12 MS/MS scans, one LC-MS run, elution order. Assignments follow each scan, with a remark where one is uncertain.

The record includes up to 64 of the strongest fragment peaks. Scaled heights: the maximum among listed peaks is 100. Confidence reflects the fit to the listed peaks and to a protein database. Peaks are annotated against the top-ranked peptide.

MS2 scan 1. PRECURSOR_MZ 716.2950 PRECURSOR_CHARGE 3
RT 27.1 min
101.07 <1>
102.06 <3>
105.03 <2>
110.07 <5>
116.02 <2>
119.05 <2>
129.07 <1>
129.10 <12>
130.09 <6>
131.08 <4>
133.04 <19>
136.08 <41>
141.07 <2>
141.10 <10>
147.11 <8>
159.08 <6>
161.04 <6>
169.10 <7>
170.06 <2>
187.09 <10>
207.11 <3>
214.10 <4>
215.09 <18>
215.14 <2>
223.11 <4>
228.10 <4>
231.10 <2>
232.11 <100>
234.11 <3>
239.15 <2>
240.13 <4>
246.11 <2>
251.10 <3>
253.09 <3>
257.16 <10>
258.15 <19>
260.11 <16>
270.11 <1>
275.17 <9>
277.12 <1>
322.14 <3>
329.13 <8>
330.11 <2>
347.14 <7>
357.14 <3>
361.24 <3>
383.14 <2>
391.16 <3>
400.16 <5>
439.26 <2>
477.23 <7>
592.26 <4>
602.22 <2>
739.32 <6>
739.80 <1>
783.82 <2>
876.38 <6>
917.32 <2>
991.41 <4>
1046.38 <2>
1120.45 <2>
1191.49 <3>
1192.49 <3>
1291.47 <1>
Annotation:
ion	m/z
y1	147.11
y2	275.17
y4	477.23
y5	592.26
y6	739.32
y7	876.38
y8	991.41
y9	1120.45
y10	1191.49
y13²⁺	739.80
b2	260.11
b3	347.14
y1-H2O	129.10
y1-NH3	130.09
y2-H2O	257.16
y2-NH3	258.15
y3-NH3²⁺	187.09
b3-H2O	329.13
b4-H2O	400.16
a1	133.04
a2	232.11
int SA-CO	131.08
int SA-H2O	141.07
int SA	159.08
int YS-CO	223.11
int SGT-H2O	228.10
int TE	231.10
int SGT	246.11
int YS	251.10
int DH	253.09
int SAY	322.14
Imm-Q	101.07
Imm-E	102.06
Imm-H	110.07
Imm-Y	136.08
y10 M+1	1192.49
Sequence: C(+57.02)VSAYSGTEAEDHFDSDQK at M+1 (firm)
Share of listed intensity explained: 78%; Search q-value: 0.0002

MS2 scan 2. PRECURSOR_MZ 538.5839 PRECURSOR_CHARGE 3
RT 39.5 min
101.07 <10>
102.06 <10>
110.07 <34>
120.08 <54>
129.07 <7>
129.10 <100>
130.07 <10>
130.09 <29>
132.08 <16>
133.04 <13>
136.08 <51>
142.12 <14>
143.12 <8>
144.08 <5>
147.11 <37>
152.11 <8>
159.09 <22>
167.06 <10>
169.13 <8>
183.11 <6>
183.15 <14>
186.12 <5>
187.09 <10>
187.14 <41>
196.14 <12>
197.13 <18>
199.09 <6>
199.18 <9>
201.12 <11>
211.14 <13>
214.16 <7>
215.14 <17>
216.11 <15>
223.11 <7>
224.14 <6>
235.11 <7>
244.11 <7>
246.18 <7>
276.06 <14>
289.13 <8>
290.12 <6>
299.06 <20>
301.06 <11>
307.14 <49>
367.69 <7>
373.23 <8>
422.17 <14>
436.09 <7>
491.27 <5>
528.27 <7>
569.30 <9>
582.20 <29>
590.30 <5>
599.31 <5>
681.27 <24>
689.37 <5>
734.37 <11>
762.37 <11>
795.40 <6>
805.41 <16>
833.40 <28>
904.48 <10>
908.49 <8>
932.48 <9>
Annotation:
ion	m/z
y1	147.11
y2	307.14
y3	422.17
y4	582.20
y5	681.27
b2	244.11
b4	528.27
b5	599.31
b6	762.37
b7	833.40
b8	932.48
y1-H2O	129.10
y1-NH3	130.09
y2-H2O	289.13
y2-NH3	290.12
a2	216.11
a6	734.37
a7	805.41
a8	904.48
int C(+57.02)DC(+57.02)	436.09
Imm-Q	101.07
Imm-C(cam)	133.04
Imm-Y	136.08
Imm-W	159.09
Sequence: GWQRAYAVVC(+57.02)DC(+57.02)K at M+1 (firm)
Share of listed intensity explained: 52%; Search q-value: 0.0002

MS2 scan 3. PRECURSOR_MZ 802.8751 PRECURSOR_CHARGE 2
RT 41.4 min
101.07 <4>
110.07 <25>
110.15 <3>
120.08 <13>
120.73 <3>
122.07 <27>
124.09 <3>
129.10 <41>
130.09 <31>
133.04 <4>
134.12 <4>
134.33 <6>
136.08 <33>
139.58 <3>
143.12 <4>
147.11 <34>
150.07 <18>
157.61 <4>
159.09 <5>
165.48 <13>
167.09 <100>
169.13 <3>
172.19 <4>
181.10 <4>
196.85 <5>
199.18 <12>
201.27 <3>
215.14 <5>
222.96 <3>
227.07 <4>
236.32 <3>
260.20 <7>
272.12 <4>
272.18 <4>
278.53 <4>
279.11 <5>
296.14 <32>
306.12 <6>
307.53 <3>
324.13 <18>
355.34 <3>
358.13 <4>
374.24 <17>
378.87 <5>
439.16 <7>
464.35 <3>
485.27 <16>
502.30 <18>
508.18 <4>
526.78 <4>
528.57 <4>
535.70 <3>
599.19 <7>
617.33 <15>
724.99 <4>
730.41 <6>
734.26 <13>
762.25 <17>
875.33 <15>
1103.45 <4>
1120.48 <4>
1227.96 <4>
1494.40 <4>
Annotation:
ion	m/z
y1	147.11
y2	260.20
y4	374.24
y5	502.30
y6	617.33
y7	730.41
b2	324.13
b3	439.16
b4	599.19
b5	762.25
b6	875.33
b8	1103.45
y1-H2O	129.10
y1-NH3	130.09
y5-NH3	485.27
b2-H2O	306.12
a1	167.09
a2	296.14
a5	734.26
int DQGG	358.13
Imm-Q	101.07
Imm-H	110.07
Imm-C(cam)	133.04
Imm-Y	136.08
Sequence: (+57.02)-HEDC(+57.02)YILDQGGLK (fair); else H(+57.02)EDC(+57.02)YILDQGGLK (speculative)
Positional isomers that this scan does not fully resolve.

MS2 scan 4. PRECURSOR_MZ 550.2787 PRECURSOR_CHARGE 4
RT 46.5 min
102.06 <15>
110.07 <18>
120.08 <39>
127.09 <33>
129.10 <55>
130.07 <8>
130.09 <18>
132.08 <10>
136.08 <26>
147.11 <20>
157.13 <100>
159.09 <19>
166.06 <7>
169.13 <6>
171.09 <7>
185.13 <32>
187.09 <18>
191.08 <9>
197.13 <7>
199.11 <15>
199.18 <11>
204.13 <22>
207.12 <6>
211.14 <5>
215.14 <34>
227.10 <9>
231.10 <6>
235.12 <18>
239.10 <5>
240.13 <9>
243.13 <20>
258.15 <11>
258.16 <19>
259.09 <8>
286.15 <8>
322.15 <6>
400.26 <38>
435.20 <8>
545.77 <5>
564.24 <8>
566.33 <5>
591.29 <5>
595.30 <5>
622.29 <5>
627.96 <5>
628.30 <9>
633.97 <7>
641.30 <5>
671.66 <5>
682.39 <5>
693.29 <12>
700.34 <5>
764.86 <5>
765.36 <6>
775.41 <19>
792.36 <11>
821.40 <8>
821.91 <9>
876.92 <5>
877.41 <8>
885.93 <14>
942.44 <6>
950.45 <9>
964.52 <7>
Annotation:
ion	m/z
y1	147.11
y3	435.20
y4	564.24
y5	693.29
y6	792.36
y10²⁺	622.29
y11²⁺	700.34
y12²⁺	764.86
y13²⁺	821.40
y14²⁺	885.93
y15²⁺	950.45
y15³⁺	633.97
y16³⁺	671.66
b2	185.13
y1-H2O	129.10
y1-NH3	130.09
y2-NH3	258.15
y14-H2O²⁺	876.92
y14-NH3²⁺	877.41
a2	157.13
precursor-NH3⁴⁺	545.77
Imm-E	102.06
Imm-H	110.07
y12²⁺ M+1	765.36
y13²⁺ M+1	821.91
Sequence: ALLEEIERHGEKVEEC(+57.02)QK at M+1 (firm)
Share of listed intensity explained: 44%; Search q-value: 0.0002

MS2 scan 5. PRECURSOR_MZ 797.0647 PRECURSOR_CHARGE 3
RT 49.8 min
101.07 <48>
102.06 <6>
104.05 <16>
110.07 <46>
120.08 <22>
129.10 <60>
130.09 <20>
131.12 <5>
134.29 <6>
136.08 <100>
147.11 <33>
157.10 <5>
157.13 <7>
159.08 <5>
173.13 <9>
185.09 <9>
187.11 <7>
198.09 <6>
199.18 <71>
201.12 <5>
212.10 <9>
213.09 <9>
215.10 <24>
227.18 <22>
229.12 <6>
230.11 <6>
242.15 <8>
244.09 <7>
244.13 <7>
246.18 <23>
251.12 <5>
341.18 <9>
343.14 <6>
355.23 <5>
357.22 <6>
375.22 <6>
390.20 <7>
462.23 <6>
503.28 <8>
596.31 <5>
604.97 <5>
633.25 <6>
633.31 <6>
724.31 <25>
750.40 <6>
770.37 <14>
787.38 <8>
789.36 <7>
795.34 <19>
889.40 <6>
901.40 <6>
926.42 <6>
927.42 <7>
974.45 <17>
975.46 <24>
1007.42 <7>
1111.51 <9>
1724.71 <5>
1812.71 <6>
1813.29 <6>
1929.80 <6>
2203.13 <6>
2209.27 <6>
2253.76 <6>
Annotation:
ion	m/z
y1	147.11
y2	246.18
y3	375.22
y5	633.31
y6	770.37
y8	974.45
y9	1111.51
y15²⁺	889.40
b2	227.18
b3	355.23
y1-H2O	129.10
y1-NH3	130.09
y3-H2O	357.22
a2	199.18
int GV	157.10
int TG	159.08
int SL-CO	173.13
int VS	187.11
int SL	201.12
int QT-H2O	212.10
int EV	229.12
int QT	230.11
int LQ	242.15
int GVS	244.13
Imm-Q	101.07
Imm-E	102.06
Imm-H	110.07
Imm-F	120.08
Imm-Y	136.08
Sequence: LLQTGVSLYN(+0.98)TSHGFHEEEVK (fair); else LLQTGVSLYNTSHGFHEEEVK at M+1 (speculative)
Either deamidation, or the instrument picked a heavier isotope.

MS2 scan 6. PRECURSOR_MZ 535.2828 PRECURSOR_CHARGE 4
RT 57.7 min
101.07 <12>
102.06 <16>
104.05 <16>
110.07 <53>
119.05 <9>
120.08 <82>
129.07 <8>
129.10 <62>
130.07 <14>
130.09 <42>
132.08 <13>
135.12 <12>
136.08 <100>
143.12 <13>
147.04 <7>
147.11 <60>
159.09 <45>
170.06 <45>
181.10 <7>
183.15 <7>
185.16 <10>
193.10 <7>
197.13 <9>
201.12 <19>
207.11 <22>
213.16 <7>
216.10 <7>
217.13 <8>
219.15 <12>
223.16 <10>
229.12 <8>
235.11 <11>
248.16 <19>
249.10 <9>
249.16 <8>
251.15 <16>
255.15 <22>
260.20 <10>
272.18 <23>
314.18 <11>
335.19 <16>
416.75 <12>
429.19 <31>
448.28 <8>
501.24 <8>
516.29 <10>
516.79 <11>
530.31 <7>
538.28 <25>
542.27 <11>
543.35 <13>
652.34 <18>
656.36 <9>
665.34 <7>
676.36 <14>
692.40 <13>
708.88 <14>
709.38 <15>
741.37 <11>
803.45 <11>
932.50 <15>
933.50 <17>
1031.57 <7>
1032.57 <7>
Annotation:
ion	m/z
y1	147.11
y2	260.20
y6	803.45
y7	932.50
y8	1031.57
y8²⁺	516.29
y12²⁺	741.37
b3	429.19
b4	542.27
y1-H2O	129.10
y1-NH3	130.09
Imm-Q	101.07
Imm-E	102.06
Imm-H	110.07
Imm-F	120.08
Imm-Y	136.08
y8²⁺ M+1	516.79
y7 M+1	933.50
y8 M+1	1032.57
Sequence: YQHLITN(+0.98)SFVEC(+57.02)NRLLK at M+2 (tentative); else YQHLITNSFVEC(+57.02)NRLLK at M+3 (speculative)
Either deamidation, or the instrument picked a heavier isotope.

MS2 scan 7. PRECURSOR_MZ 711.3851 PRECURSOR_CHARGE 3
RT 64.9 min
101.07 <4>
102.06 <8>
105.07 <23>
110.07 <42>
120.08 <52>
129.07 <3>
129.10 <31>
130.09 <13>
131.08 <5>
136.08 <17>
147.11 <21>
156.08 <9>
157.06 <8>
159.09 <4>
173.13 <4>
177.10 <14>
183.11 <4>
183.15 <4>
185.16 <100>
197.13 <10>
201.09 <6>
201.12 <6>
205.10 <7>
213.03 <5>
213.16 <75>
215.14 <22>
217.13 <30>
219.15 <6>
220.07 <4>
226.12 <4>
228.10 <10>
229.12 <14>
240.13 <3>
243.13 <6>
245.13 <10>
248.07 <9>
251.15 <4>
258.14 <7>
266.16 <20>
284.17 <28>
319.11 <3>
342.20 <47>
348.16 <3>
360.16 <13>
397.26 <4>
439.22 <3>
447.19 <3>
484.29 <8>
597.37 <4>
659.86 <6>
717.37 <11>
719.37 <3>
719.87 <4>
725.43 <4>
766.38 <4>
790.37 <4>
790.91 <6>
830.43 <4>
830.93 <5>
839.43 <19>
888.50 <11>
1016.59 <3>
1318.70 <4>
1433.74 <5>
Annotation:
ion	m/z
y1	147.11
y2	284.17
y3	397.26
y4	484.29
y5	597.37
y6	725.43
y7	888.50
y8	1016.59
y11	1318.70
y11²⁺	659.86
y12	1433.74
y12²⁺	717.37
y13²⁺	790.91
y14²⁺	839.43
b2	213.16
b3	342.20
y1-H2O	129.10
y1-NH3	130.09
y2-H2O	266.16
y14-H2O²⁺	830.43
y14-NH3²⁺	830.93
a2	185.16
int LS-CO	173.13
int LS-H2O	183.11
int LS	201.12
int EI-CO	215.14
int PF-CO	217.13
int VE	229.12
int EI	243.13
int PF	245.13
int IH	251.15
int PFN(+0.98)	360.16
int PFN(+0.98)S	447.19
Imm-Q	101.07
Imm-E	102.06
Imm-H	110.07
Imm-F	120.08
Imm-Y	136.08
Sequence: IVEIPFN(+0.98)STNKYQLSIHK (firm)
Share of listed intensity explained: 80%; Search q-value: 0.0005

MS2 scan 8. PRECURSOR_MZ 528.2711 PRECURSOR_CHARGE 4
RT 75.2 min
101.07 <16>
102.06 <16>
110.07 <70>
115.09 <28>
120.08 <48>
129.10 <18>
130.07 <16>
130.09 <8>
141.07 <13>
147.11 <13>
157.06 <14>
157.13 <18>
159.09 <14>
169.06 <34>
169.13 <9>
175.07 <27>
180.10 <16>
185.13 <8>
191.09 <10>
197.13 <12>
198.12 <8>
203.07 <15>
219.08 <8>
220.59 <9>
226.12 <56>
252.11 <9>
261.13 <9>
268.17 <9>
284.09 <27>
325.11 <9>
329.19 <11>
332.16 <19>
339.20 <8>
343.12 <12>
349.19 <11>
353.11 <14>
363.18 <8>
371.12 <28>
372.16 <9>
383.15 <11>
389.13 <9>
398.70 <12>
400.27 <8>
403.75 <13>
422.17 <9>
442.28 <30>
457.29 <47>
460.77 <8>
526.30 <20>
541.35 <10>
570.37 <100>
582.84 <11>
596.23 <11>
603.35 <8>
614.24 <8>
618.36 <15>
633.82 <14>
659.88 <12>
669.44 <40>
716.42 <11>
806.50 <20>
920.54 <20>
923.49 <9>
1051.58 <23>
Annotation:
ion	m/z
y1	147.11
y3	400.27
y4	457.29
y5	570.37
y6	669.44
y7	806.50
y7²⁺	403.75
y8	920.54
y8²⁺	460.77
y9	1051.58
y9²⁺	526.30
y10²⁺	582.84
y11²⁺	618.36
b4	389.13
b6	614.24
y1-H2O	129.10
y1-NH3	130.09
b2-H2O	169.06
b3-H2O	284.09
b4-H2O	371.12
b6-H2O	596.23
a1	102.06
int AI-CO	157.13
int DS-CO	175.07
int AI	185.13
int M(+15.99)A-CO	191.09
int PQ-CO	198.12
int DS	203.07
int M(+15.99)A	219.08
int PQ	226.12
int NH	252.11
int LM(+15.99)	261.13
int LGP	268.17
int LM(+15.99)A	332.16
int PQL	339.20
int MNH	383.15
Imm-Q	101.07
Imm-H	110.07
Sequence: EGDSPQLM(+15.99)AIMNHVLGPRK at M+1 (firm)
Share of listed intensity explained: 68%; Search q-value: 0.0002

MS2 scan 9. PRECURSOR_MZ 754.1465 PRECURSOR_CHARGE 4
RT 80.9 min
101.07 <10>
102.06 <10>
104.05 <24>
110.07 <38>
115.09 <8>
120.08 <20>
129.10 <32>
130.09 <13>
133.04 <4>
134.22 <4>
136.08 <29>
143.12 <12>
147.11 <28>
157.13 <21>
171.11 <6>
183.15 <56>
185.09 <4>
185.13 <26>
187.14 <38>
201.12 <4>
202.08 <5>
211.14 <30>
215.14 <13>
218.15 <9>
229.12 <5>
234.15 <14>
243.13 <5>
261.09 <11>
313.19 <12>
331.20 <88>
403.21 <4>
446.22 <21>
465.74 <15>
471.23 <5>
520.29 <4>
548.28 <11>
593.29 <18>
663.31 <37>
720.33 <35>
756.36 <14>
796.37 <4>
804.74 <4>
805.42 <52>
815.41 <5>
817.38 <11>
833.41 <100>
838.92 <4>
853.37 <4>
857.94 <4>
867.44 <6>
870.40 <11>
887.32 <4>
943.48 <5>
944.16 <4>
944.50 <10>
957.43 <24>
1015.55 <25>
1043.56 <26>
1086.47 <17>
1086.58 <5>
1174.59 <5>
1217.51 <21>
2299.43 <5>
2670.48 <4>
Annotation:
ion	m/z
y1	147.11
y2	218.15
y9	944.50
y10	1015.55
y11	1086.58
b2	185.13
y1-H2O	129.10
y1-NH3	130.09
y2-NH3	201.12
a2	157.13
int ALQ	313.19
Imm-Q	101.07
Imm-E	102.06
Imm-M	104.05
Imm-H	110.07
Imm-Y	136.08
Sequence: IAVEAQNKYERELMLHAADVEALQAAK at M+2 (speculative); else IAVEAQN(+0.98)KYERELMLHAADVEALQAAK at M+1 (speculative)
Either deamidation, or the instrument picked a heavier isotope.

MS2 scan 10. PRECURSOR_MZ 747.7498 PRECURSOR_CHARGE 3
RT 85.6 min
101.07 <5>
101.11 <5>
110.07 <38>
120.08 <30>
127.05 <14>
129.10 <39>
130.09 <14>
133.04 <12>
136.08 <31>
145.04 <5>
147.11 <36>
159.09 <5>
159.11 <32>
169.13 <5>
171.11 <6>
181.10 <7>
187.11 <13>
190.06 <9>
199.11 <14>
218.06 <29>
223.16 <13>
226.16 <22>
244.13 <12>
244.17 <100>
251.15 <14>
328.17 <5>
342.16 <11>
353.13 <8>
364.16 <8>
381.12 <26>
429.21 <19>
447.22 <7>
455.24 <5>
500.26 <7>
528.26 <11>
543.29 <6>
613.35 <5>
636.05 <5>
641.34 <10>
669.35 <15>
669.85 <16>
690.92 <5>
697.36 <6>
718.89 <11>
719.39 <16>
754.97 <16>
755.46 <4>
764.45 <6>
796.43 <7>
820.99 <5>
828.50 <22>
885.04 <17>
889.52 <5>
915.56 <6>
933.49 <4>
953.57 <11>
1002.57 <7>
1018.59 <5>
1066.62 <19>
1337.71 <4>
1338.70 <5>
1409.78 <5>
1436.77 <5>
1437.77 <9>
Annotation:
ion	m/z
y1	147.11
y2	244.17
b2	187.11
b3	244.13
b5	528.26
b6	641.34
b12	1337.71
b12²⁺	669.35
b13	1436.77
b13²⁺	718.89
y1-H2O	129.10
y1-NH3	130.09
y2-H2O	226.16
b17-NH3²⁺	933.49
a2	159.11
a5	500.26
a6	613.35
int GFH	342.16
int PTFT	447.22
int GFHL	455.24
int PSREVQ	697.36
Imm-Q	101.07
Imm-K	101.11
Imm-H	110.07
Imm-F	120.08
b12²⁺ M+1	669.85
b13²⁺ M+1	719.39
b12 M+1	1338.70
b13 M+1	1437.77
Sequence: SVGFHLPSREVQVPTFTIPK at M+2 (good)
Share of listed intensity explained: 57%; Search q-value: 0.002

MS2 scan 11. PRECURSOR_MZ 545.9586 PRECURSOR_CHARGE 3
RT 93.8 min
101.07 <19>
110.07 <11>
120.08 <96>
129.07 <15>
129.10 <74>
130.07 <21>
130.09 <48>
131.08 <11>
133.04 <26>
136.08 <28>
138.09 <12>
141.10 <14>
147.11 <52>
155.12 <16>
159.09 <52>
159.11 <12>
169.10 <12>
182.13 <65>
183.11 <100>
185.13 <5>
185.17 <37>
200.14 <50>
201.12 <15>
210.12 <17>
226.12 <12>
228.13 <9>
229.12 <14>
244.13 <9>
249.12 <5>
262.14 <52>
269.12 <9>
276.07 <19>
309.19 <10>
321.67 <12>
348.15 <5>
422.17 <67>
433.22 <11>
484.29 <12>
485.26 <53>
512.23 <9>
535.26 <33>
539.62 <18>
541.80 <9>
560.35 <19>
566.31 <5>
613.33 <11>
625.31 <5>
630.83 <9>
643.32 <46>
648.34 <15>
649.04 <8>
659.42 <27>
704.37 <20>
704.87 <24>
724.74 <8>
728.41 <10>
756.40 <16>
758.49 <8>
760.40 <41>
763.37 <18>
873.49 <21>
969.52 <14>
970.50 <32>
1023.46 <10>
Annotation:
ion	m/z
y1	147.11
y2	262.14
y3	422.17
y4	535.26
y5	648.34
y6	763.37
y9²⁺	566.31
y10²⁺	630.83
y11²⁺	704.37
b2	228.13
y1-H2O	129.10
y1-NH3	130.09
y2-H2O	244.13
b2-H2O	210.12
b5-NH3	643.32
b5-H2O²⁺	321.67
b6-NH3	756.40
b8-H2O	969.52
b8-NH3	970.50
b8-H2O²⁺	485.26
b9-H2O²⁺	541.80
a1	101.07
a2	200.14
precursor-H2O³⁺	539.62
int DI-CO	201.12
int DI	229.12
int C(+57.02)D	276.07
int FER	433.22
int RLVD	484.29
Imm-F	120.08
Imm-C(cam)	133.04
y11²⁺ M+1	704.87
Sequence: QVFERLVDIIC(+57.02)DK at M+1 (firm)
Share of listed intensity explained: 59%; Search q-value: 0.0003

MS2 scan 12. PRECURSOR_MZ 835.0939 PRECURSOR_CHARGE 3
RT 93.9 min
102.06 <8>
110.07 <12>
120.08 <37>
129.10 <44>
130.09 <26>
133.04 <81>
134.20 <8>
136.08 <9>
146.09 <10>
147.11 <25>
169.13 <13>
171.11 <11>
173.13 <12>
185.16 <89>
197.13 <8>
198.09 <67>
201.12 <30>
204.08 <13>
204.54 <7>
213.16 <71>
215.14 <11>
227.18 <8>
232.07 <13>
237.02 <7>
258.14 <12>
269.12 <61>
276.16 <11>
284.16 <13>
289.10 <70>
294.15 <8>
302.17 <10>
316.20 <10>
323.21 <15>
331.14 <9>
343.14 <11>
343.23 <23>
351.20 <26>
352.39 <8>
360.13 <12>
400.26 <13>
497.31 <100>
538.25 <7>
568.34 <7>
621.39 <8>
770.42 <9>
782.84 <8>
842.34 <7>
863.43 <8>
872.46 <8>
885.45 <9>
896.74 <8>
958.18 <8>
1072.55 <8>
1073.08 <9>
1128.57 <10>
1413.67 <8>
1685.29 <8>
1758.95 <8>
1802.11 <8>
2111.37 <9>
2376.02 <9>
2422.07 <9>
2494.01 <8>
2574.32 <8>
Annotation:
ion	m/z
y1	147.11
y3	343.23
y4	400.26
y5	497.31
y6	568.34
y8	770.42
y9	885.45
y11	1128.57
b3	289.10
b4	360.13
y1-H2O	129.10
y1-NH3	130.09
int TSL-H2O	284.16
int TSL	302.17
int C(+57.02)AV	331.14
int PGPV	351.20
Imm-E	102.06
Imm-C(cam)	133.04
Sequence: AGC(+57.02)AVTSLLASELTKDDAMAPGPVK at M+1 (good)
Share of listed intensity explained: 41%; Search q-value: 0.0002

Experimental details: Sample source (organism): Mus musculus. Experimental condition: fraction: SAX fraction pH 3. Protease: trypsin. Fragmentation used: HCD.